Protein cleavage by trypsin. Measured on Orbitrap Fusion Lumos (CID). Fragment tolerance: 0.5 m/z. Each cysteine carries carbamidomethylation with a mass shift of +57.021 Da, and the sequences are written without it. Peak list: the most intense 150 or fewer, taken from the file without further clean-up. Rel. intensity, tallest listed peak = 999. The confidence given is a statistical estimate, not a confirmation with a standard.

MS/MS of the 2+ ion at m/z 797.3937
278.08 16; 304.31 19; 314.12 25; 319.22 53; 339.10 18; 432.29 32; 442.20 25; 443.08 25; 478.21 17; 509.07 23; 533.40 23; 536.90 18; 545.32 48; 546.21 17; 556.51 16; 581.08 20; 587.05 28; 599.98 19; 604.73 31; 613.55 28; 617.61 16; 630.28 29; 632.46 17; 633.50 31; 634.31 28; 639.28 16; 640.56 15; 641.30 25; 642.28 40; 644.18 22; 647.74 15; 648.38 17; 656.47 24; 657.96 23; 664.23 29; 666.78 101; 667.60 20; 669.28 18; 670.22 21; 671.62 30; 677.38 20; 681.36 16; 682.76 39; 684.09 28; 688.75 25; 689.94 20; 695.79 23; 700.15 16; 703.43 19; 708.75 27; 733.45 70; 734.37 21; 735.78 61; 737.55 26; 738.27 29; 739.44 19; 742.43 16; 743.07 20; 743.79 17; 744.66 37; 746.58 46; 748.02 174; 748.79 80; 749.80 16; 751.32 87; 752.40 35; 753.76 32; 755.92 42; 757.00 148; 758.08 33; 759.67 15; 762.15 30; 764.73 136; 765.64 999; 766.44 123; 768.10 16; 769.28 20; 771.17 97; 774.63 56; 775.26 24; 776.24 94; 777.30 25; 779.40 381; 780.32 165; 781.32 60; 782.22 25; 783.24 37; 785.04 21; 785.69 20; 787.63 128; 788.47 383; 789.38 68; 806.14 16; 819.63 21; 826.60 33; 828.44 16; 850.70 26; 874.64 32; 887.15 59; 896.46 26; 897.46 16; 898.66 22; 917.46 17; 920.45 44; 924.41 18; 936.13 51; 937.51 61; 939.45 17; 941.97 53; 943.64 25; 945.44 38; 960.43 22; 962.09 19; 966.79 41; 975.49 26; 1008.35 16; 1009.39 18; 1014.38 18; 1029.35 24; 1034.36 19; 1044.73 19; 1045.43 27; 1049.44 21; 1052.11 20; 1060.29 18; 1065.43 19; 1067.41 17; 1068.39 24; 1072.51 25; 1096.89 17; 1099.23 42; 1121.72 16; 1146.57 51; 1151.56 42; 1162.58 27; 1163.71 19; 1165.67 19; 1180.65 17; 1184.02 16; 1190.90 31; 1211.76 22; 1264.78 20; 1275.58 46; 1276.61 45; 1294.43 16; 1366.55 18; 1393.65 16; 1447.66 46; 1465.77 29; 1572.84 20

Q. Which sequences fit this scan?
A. GM(ox)TSEERELLIGDK
Probability correct: 99%

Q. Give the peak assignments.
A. 319.22 y3, 432.29 y4, 545.32 y5, 546.21 y5 M+1, 666.78 b12 2+, 779.40 a7, 787.63 y7, 788.47 prec-H2O 2+, 943.64 y8, 1049.44 b9, 1162.58 b10, 1163.71 b10 M+1, 1275.58 b11, 1276.61 b11 M+1, 1447.66 b13

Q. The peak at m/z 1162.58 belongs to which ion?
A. At m/z 1162.58: b10, corresponding to the first 10 residues (GMTSEERELL), charge 1+.